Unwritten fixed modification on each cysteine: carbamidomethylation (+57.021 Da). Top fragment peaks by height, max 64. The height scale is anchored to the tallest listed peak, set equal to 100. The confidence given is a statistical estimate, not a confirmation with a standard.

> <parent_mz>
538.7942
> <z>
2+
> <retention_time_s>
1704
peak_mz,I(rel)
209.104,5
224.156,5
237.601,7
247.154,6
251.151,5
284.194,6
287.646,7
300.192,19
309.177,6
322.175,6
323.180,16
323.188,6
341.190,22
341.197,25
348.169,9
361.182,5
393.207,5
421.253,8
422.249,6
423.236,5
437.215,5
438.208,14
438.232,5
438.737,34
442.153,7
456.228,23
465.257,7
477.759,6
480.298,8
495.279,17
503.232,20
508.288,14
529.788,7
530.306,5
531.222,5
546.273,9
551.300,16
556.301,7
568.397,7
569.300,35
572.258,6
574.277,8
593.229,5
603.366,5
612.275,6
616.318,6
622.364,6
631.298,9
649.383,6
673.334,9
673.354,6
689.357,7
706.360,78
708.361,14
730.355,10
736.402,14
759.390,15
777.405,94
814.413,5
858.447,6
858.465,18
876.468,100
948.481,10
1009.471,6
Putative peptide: SIVAHIDHGK, probability 99%
Mods: none
Elemental formula: C47H77N15O14
Calculated monoisotopic mass: 1075.5774 Da
Precursor mass error: -3.3 ppm
Bonds covered: 7 of 9
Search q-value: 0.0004
Peptide ends: one end was not made by the enzyme
Residues whose order the peaks leave open: H8-K10
Peaks accounted for: 209.104 AH internal | 251.151 HI internal | 284.194 IVA internal | 300.192 b3 | 323.180 y3-18 | 341.190 y3 | 421.253 IVAH internal | 437.215 AHID internal | 438.208 y4-18 | 438.737 y8^2 | 456.228 y4 | 495.279 y9^2 | 503.232 HIDH internal | 508.288 b5 | 529.788 p-18^2 | 551.300 y5-18 | 569.300 y5 | 603.366 b6-18 | 706.360 y6 | 736.402 b7 | 759.390 y7-18 | 777.405 y7 | 858.465 y8-18 | 876.468 y8

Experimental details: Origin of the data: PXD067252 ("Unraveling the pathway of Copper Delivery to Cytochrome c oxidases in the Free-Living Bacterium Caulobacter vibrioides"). Organism(s): Caulobacter vibrioides NA1000. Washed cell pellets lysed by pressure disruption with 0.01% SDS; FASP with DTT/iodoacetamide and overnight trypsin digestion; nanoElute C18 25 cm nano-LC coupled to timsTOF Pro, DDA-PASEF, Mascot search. Sample conditions: strain: NA1000; material: whole cells. Digestion enzyme: trypsin. Acquired on timsTOF Pro.